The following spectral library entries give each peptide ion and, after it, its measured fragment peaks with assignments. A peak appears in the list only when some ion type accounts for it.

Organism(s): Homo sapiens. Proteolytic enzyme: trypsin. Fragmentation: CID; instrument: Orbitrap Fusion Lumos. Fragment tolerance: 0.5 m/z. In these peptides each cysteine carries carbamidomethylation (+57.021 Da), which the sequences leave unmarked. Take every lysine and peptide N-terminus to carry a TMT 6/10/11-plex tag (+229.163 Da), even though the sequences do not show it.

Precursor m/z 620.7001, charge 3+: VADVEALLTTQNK
360.26, 8.86 <y4++>
376.34, 69.39 <y1>
407.82, 15.33 <b6++>
464.36, 63.15 <b7++>
467.34, 6.36 <y6++>
473.35, 10.12 <y2-NH3>
490.36, 94.37 <y2>
491.30, 7.37 <y2 isotope>
520.94, 91.93 <b8++>
562.43, 58.78 <b9-H2O++>
571.44, 100.00 <b9++>
601.40, 37.23 <y3-NH3>
612.91, 87.26 <b10-H2O++>
677.12, 18.54 <b11-H2O++>
719.47, 29.04 <y4>
743.14, 54.87 <b12++>
803.51, 8.43 <y5-NH3>
814.54, 25.03 <b6>
815.46, 5.12 <b6 isotope>
820.58, 28.25 <y5>
927.68, 23.95 <b7>
1040.73, 28.98 <b8>
1141.73, 8.93 <b9>
P(correct): 0.99